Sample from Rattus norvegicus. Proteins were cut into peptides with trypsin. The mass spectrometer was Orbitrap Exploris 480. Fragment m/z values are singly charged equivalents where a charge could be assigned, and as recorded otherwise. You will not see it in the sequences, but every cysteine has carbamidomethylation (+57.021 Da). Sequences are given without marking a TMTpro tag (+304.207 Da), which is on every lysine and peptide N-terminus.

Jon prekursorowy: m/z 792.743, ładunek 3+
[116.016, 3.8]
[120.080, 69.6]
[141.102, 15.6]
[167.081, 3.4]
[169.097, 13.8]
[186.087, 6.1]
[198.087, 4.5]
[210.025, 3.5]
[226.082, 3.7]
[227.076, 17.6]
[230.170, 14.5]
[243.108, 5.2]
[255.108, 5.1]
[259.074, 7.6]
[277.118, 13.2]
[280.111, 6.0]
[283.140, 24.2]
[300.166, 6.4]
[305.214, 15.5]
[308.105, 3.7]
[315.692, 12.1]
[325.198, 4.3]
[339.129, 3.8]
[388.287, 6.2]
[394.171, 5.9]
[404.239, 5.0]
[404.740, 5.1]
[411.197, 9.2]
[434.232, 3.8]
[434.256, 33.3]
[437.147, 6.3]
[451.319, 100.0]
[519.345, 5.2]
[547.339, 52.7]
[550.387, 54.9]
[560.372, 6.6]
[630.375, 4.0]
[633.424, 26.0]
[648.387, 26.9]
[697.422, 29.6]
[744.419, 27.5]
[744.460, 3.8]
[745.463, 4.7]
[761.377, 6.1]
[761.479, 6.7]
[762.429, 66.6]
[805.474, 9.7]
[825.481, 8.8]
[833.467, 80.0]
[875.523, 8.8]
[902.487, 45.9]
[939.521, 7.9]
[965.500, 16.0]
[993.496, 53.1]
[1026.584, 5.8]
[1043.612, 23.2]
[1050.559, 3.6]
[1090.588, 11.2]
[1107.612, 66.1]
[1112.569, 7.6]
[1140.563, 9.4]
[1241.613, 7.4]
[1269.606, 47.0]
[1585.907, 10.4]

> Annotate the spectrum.
451.319 y1, 550.387 y2, 697.422 y3, 825.481 y4, 939.521 y5, 1107.612 y7, 434.256 b1, 547.339 b2, 648.387 b3, 762.429 b4, 833.467 b5, 993.496 b6, 1140.563 b7, 1269.606 b8, 633.424 y3-64, 761.479 y4-64, 875.523 y5-64, 1043.612 y7-64, 1090.588 y7-17, 630.375 b3-18, 744.419 b4-18, 519.345 a2, 805.474 a5, 965.500 a6, 1112.569 a7, 1241.613 a8, 141.102 int. PA-28, 169.097 int. PA, 186.087 int. NA, 243.108 int. NQ, 277.118 int. FE, 280.111 int. CF-28, 283.140 int. PAN, 308.105 int. CF, 411.197 int. PANQ, 437.147 int. CFE, 120.080 imm. F, 305.214 cleaved tag

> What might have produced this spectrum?
  EITNACFEPANQM[Oxidation]VK: 0.99

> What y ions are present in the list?
y1, y2, y3, y4, y5 and y7.

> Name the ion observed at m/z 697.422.
Assignment for m/z 697.422: y3, i.e. the last 3 residues (MVK), charge 1+.

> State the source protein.
Tubulin alpha-1A chain (Tuba1a, P68370), residues 290 to 304 (shared; other genes: 9).

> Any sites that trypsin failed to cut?
The peptide contains none.